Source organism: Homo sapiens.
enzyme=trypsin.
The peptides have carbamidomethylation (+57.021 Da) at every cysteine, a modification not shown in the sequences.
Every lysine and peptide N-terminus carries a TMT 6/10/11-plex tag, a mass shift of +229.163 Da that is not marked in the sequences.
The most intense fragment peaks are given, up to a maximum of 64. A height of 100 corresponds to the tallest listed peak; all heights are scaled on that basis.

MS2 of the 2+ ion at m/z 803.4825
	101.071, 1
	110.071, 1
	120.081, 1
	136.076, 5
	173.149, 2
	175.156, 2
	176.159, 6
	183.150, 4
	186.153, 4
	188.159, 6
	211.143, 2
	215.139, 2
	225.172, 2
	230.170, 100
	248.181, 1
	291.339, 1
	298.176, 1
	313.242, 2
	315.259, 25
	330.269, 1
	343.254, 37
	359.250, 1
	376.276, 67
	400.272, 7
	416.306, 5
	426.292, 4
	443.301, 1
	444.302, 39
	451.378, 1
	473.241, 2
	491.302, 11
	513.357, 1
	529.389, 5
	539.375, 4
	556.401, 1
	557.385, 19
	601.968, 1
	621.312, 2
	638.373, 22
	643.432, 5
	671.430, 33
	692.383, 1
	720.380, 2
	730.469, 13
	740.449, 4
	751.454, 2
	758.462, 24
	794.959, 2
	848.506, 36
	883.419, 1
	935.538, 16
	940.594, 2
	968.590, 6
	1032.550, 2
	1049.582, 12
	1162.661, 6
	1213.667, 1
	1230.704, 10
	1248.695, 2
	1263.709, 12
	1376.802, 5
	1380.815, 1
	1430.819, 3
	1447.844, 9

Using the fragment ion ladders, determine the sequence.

Precursor: m/z 803.4825; charge: 2+; neutral mass: 1604.950 Da.

y ladder from the C-terminus, baseline water + proton = 19.018:
y1 376.276: +357.258 = K(+229.16)
y2 491.302: +115.026 = D
y3 638.373: +147.071 = F
y4 751.454: +113.081 = L/I
y5 848.506: +97.052 = P
y6 935.538: +87.032 = S
y7 1049.582: +114.044 = N
y8 1162.661: +113.079 = L/I
y9 1263.709: +101.048 = T
Spacing between the final y ion and MH+: 342.25 = L/I with the terminal +229.16

Reading the b ions from the N-terminus, with a proton (1.007) as the start:
b1 343.254: +342.247 = L/I with the terminal +229.16
b2 444.302: +101.048 = T
b3 557.385: +113.083 = L/I
b4 671.430: +114.045 = N
b5 758.462: +87.032 = S
b7 968.590: +210.128 = a gap that fits L/I + P (order open)
b9 1230.704: +262.114 = a gap that fits D + F, or V + Y (order open)
Gap from the last b ion to MH+ - H2O: 357.24 = K(+229.16)

The match is LTLNSPIFDK (calculated mass 1604.954 Da). The steps do not tell L from I, so the letters chosen there are not shown by the ladders.

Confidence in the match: 99%
Fragment assignments: y1+ (376.276) | y2+ (491.302) | y3+ (638.373) | y4+ (751.454) | y5+ (848.506) | y6+ (935.538) | y7+ (1049.582) | y8+ (1162.661) | y9+ (1263.709) | b1+ (343.254) | b2+ (444.302) | b3+ (557.385) | b4+ (671.430) | b5+ (758.462) | b7+ (968.590) | b9+ (1230.704) | y1-NH3+ (359.250) | y7-NH3+ (1032.550) | b2-H2O+ (426.292) | b3-H2O+ (539.375) | b5-H2O+ (740.449) | b9-NH3+ (1213.667) | a1+ (315.259) | a2+ (416.306) | a3+ (529.389) | a4+ (643.432) | a5+ (730.469) | int(PI-CO) (183.150) | int(PI) (211.143) | int(TL) (215.139) | int(SPI) (298.176) | int(PIFD) (473.241) | imm. F (120.081) | intact tag (230.170)